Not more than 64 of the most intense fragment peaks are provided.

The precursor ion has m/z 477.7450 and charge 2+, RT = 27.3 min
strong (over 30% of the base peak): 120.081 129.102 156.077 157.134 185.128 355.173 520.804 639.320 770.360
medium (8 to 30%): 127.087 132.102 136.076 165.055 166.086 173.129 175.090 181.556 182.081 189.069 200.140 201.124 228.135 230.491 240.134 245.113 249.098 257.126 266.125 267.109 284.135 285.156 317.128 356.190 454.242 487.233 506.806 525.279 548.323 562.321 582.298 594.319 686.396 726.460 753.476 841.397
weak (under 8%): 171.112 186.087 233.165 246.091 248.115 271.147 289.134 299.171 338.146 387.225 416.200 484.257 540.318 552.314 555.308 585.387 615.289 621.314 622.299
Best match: LAMGGAVAQH
Match confidence: 99%
Chemical formula: C40H67N13O12S; Precursor error: +0.2 ppm; Matched intensity: 52%; Backbone bonds with an ion: 9 of 9; From protein: Sarcosine dehydrogenase, mitochondrial (SARDH, Q9UL12); Specificity: one end was not made by the enzyme; Order not fixed by the main ion series: none
Peak annotations: 156.077 is y(1), 157.134 is a(2), 171.112 is int(AV), 185.128 is b(2), 186.087 is int(GGA), 189.069 is int(MG), 228.135 is int(GAV), 246.091 is int(MGG), 266.125 is y(2)-H2O, 267.109 is y(2)-NH3, 284.135 is y(2), 285.156 is int(GGAV), 299.171 is int(VAQ), 317.128 is int(AMGG), 338.146 is y(3)-NH3, 355.173 is y(3), 454.242 is y(4), 525.279 is y(5), 582.298 is y(6), 622.299 is y(7)-NH3, 639.320 is y(7), 770.360 is y(8), 841.397 is y(9)

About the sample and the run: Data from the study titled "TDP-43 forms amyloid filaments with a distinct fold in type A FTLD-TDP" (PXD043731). Biological source: Homo sapiens. The protein sample was treated with chymotrypsin for digestion. Instrument: Orbitrap Eclipse, HCD.